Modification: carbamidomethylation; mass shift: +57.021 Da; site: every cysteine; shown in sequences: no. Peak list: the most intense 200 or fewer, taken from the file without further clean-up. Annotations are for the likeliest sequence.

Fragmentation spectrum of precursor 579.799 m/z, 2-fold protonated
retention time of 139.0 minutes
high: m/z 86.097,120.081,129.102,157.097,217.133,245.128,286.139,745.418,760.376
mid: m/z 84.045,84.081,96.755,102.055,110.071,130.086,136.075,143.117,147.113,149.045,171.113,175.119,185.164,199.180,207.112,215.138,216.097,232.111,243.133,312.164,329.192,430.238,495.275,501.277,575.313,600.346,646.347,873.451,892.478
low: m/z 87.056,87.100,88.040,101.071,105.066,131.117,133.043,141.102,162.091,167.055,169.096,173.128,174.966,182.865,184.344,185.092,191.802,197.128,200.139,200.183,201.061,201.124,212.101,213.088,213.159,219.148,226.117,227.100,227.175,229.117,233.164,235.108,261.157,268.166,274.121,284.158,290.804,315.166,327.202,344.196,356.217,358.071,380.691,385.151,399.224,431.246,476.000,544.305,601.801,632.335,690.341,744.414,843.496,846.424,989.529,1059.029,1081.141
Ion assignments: y1 +R (175.119), y3 +PG (329.192), y4 +T (430.238), y5 +A (501.277), y6 +V (600.346), y7 +C (760.376), y7 2+ (380.691), y8 +I (873.451), b2 +GV (157.097), b3 +E (286.139), b4 +I (399.224), y3-NH3 (312.164), a2 (129.102), VA-CO internal (143.117), VA internal (171.113), VE-CO internal (201.124), EI-CO internal (215.138), VE internal (229.117), EI internal (243.133), IC internal (274.121), imm(E-H2O) (84.045), imm(L/I) (86.097), imm(E) (102.055), imm(C(cam)) (133.043), imm(L/I) 13C (87.100)
Suggested sequence: GVEICVATPGR, very strong
Modifications: only the fixed ones; Monoisotopic mass: 1157.5863 Da; Share of listed intensity explained: 50%; Bonds covered: 8 of 10; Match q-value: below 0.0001

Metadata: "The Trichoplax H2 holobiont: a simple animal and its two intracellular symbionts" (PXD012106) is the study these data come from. Species sampled: Trichoplax sp. H2. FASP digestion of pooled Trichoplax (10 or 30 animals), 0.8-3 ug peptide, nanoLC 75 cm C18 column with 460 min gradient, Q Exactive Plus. Peptides were generated by digestion with trypsin. Fragmentation technique: HCD.